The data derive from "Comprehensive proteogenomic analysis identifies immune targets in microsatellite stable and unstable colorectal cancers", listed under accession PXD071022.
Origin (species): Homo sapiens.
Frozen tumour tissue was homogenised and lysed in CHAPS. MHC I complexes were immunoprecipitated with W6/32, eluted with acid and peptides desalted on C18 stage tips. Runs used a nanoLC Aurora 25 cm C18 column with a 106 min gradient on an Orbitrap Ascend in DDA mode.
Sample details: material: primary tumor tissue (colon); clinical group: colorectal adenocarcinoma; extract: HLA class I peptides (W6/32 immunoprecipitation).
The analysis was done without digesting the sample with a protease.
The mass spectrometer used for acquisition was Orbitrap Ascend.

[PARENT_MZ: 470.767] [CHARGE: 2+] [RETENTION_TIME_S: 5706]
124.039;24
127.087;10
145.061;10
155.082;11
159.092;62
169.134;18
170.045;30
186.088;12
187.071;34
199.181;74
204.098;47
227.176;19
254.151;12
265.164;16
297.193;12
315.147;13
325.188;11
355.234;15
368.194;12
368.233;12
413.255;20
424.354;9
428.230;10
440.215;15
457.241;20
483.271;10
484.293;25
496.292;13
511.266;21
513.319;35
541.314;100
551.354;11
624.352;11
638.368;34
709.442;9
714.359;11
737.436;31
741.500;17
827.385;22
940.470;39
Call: LLWAGPVNA, confident, 99%
Formula: C45H69N11O11 | Theoretical neutral mass: 939.5178 Da | Bonds covered: 6 of 8 | Precursor neutral mass: 939.519 Da | Residues whose order the peaks leave open: N8-A9
Matched peaks: b5+ 541.314; a2+ 199.181; imm. W 159.092; y2+ 204.098; a5+ 513.319; b6+ 638.368; y2-NH3+ 187.071; b7+ 737.436; b4+ 484.293; y5+ 457.241; b3+ 413.255; b2+ 227.176; y5-NH3+ 440.215; internal WAG 315.147; y2-H2O+ 186.088; internal GPV 254.151; internal GPVN 368.194; y7+ 714.359; internal GP 155.082; internal AGPV 325.188; internal LWAG 428.230; internal GP-CO 127.087; a7+ 709.442